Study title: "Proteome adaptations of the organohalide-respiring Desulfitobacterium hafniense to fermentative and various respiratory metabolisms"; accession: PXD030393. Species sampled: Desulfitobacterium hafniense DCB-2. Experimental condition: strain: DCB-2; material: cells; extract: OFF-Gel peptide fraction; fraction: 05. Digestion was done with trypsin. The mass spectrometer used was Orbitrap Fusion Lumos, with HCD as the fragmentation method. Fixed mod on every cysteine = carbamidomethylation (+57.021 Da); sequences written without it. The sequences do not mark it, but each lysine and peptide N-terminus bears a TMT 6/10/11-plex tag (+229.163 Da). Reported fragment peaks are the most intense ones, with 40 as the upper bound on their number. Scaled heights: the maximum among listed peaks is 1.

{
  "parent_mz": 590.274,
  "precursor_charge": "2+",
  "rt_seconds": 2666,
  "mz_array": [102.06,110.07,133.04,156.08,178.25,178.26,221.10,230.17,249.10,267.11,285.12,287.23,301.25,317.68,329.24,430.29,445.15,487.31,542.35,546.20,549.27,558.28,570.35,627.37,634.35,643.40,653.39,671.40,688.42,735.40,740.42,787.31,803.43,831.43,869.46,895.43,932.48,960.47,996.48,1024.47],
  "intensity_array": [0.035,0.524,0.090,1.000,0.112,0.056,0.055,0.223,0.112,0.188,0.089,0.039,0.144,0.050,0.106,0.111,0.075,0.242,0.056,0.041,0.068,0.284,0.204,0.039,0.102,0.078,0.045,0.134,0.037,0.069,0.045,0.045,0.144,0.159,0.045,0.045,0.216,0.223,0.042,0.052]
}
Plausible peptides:
1. VTGM(+15.99)TCEH (confidence 99%)
Mods: oxidation on M4; Monoisotopic mass: 1178.5263 Da; Matched intensity: 78%; Backbone bonds with an ion: 7 of 7; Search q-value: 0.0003; Source protein: Copper-exporting P-type ATPase (Dhaf_3727, B8FRI3); Measured neutral mass: 1178.533 Da
Marked peaks: E immonium = 102.06 | H immonium = 110.07 | C(cam) immonium = 133.04 | y1 = 156.08 | intact tag = 230.17 | y2-H2O = 267.11 | y2 = 285.12 | a1 = 301.25 | b1 = 329.24 | b2 = 430.29 | y3 = 445.15 | b3 = 487.31 | y4 = 546.20 | p-CH4SO++ = 558.28 | b4-CH4SO = 570.35 | b4 = 634.35 | b5-CH4SO = 671.40 | b5 = 735.40 | y7-CH4SO = 787.31 | b6-CH4SO = 831.43 | b6 = 895.43 | b7-CH4SO = 960.47 | a7 = 996.48 | b7 = 1024.47